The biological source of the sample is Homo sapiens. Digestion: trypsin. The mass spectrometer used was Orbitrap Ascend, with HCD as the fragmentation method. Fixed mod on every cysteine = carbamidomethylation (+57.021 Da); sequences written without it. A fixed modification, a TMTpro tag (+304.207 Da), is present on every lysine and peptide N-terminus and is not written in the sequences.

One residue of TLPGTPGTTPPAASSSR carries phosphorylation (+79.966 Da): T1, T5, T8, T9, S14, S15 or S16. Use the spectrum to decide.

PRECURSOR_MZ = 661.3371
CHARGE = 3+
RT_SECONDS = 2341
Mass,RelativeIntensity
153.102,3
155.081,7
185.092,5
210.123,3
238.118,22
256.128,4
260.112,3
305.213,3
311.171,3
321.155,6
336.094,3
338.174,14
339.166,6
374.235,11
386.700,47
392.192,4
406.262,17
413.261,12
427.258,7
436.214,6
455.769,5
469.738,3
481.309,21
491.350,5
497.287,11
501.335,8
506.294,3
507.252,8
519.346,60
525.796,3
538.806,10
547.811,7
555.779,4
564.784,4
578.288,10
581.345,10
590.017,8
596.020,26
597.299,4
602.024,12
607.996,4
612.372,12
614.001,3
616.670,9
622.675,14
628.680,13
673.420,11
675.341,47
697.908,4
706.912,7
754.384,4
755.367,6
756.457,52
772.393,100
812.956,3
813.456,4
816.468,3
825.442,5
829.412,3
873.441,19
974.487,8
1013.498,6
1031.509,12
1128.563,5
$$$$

Placement on T5 fits y10 at 974.487, y11 at 1031.509 and y12 at 1128.563; placement on T8 does not. A fit to b1 at 406.262, b2 at 519.346 and b4 at 673.420 is obtained with T5 and not with T1. Judged by y9 at 873.441, y10 at 974.487 and y11 at 1031.509, the fit is to T5 and not to T9. T5 is the site: TLPGT(ph)PGTTPPAASSSR.

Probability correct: 0.99
Peak labels: 436.214 is y4 | 507.252 is y5 | 578.288 is y6 | 675.341 is y7 | 338.174 is y7++ | 772.393 is y8 | 386.700 is y8++ | 873.441 is y9 | 974.487 is y10 | 1031.509 is y11 | 1128.563 is y12 | 564.784 is y12++ | 406.262 is b1 | 519.346 is b2 | 673.420 is b4 | 754.384 is y8-H2O | 755.367 is y8-NH3 | 1013.498 is y11-H2O | 555.779 is y12-H2O++ | 501.335 is b2-H2O | 756.457 is b5-H3PO4 | 491.350 is a2 | 628.680 is precursor-H3PO4+++ | 155.081 is int PG | 238.118 is int PGT-H2O | 256.128 is int PGT | 336.094 is int PGT(ph) | 305.213 is whole tag